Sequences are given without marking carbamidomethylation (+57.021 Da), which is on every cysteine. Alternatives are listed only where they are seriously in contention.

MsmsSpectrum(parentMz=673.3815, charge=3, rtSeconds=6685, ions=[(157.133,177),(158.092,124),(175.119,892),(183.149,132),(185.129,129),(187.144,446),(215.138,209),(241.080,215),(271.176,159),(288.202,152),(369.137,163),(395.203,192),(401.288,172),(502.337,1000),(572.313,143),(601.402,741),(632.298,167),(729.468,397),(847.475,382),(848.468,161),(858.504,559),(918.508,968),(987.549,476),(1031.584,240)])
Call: GSIHPLLEAIEEQVTLLR
Assignment confidence: almost certain
Alternative assignments: none
Backbone bonds with an ion: 11 of 17
Protein: Heat-inducible transcription repressor HrcA (hrcA, A0AAJ5VDX5)
Position in protein: 247-264
Precursor neutral mass: 2017.123 Da
Annotated peaks: 175.119: y1, 288.202: y2, 401.288: y3, 502.337: y4, 601.402: y5, 729.468: y6, 858.504: y7, 987.549: y8, 395.203: b4, 847.475: b8, 918.508: b9, 1031.584: b10, 158.092: y1-NH3, 271.176: y2-NH3, 157.133: int(AI-CO), 185.129: int(AI), 187.144: int(TL-CO), 215.138: int(TL)

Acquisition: Material from Microbacterium sp. was analysed. Sample details: strain: HG3. Cleavage enzyme: trypsin. MS used: Q Exactive HF.